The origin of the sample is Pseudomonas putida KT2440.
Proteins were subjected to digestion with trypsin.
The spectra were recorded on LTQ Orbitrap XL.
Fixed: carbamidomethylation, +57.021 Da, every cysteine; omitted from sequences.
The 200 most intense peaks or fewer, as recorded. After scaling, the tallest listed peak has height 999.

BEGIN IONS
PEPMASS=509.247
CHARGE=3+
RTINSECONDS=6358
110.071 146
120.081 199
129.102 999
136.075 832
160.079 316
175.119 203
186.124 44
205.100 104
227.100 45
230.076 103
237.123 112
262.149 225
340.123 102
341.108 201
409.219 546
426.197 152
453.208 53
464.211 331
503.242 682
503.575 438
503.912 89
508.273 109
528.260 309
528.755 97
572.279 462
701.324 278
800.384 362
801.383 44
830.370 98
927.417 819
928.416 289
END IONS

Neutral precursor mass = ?
Neutral mass = 3 × (m/z − 1.00728) = 1524.719 Da.

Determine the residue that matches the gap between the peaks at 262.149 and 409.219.
A residue mass of 147.068, that of phenylalanine (F), matches the observed gap of 147.070.

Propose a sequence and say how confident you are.
QDNIKPEEYFSR [firm, 99%]

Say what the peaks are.
  120.08 immonium F
  136.08 immonium Y
  175.12 y1
  227.10 internal PE
  230.08 internal DN
  262.15 y2
  340.12 b3-H2O
  341.11 b3-NH3
  409.22 y3
  453.21 b4-H2O
  464.21 y7(2+)
  503.24 p-H2O(3+)
  503.58 p-H2O(3+) isotope
  503.91 p-H2O(3+) 2nd isotope
  528.26 y8(2+)
  572.28 y4
  701.32 y5
  830.37 y6
  927.42 y7
  928.42 y7 isotope

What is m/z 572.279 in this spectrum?
The peak at m/z 572.279 is the ion y4, which here means the last 4 residues (YFSR), charge 1+.